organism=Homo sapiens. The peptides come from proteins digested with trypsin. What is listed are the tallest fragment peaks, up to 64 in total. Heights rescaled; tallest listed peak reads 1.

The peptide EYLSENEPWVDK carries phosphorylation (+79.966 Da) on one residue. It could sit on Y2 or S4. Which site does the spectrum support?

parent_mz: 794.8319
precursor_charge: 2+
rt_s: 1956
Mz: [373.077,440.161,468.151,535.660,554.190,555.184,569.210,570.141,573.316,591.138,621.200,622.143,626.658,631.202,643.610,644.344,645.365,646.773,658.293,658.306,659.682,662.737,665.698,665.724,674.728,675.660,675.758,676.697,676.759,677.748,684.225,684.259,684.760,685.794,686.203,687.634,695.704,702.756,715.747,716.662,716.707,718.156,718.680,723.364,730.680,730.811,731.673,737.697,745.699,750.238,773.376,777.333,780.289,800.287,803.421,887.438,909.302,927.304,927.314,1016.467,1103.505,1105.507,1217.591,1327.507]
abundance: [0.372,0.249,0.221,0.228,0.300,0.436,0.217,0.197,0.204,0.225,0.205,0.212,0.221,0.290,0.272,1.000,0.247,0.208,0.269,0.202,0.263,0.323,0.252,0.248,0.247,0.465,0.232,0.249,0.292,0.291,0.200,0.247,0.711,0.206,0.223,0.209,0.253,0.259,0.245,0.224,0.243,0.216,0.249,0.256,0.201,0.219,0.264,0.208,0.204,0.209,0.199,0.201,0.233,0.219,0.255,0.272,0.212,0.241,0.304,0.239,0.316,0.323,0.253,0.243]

b2 at 373.077 and y9 at 1103.505: consistent with Y2, not with S4. The modification is assigned to Y2: EY[Phospho]LSENEPWVDK.

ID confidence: 0.99
Peak annotations: 373.077 b2; 468.151 b3-H2O; 555.184 b4-H2O; 644.344 y5; 684.225 b5-H2O; 773.376 y6; 887.438 y7; 927.314 b7-H2O; 1016.467 y8; 1103.505 y9; 1327.507 b10